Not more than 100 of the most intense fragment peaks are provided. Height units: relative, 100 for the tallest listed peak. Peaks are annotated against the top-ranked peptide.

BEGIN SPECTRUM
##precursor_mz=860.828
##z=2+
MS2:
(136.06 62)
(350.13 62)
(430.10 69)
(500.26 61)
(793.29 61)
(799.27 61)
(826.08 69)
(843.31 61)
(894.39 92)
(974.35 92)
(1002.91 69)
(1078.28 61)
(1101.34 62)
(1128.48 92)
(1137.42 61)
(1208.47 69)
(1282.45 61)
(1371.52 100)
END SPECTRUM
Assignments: 1371.52 y9, 974.35 y6, 1208.47 y8, 350.13 b3, 793.29 y5-18, 1137.42 y7, 1282.45 b9
Sequence: YGEYAYYEY(ph)EYK
Confidence in the match: 30%
Competing matches: YGEYAYYEYEY(ph)K [25%]; YGEYAY(ph)YEYEYK [20%]; YGEYAYY(ph)EYEYK [15%]
The site of the modification is ambiguous.
Measured neutral mass: 1719.641 Da

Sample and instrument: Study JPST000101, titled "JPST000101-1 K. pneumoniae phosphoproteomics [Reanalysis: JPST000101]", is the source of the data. Species: Klebsiella pneumoniae. Experimental condition: extract: phosphopeptide enrichment. Proteolysis: trypsin. These spectra were measured on TripleTOF 5600.